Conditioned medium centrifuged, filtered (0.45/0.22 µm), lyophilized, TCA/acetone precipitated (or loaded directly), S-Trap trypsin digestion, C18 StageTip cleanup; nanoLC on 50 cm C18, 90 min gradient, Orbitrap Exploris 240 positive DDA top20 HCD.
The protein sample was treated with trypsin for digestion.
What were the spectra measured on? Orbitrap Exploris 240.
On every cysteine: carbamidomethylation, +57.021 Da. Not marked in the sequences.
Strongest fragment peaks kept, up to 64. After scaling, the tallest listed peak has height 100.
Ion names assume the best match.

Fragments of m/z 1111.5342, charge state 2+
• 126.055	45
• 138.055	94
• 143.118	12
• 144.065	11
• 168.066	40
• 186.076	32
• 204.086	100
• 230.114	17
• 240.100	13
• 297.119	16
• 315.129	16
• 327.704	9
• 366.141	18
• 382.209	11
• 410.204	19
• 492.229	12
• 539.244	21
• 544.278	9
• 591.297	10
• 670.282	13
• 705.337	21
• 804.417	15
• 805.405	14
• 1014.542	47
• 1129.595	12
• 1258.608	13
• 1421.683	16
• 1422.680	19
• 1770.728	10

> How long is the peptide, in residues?
19 residues.

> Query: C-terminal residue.
Lysine, written K.

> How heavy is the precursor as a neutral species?
Take the m/z, subtract 1.00728, multiply what remains by 2, and you get 2221.054 Da.

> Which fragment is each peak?
492.229  y4
591.297  y5
705.337  y6
804.417  y7
1014.542  y9
1129.595  y10
1258.608  y11
1421.683  y12
315.129  b3
240.100  b2-H2O
297.119  b3-H2O
410.204  b4-H2O
539.244  b5-H2O
670.282  b6-H2O
230.114  a2
1422.680  y12 isotope

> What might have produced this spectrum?
EQGIEMLYEDPIVNVDTEK
Estimated confidence: 99%
Competing matches: -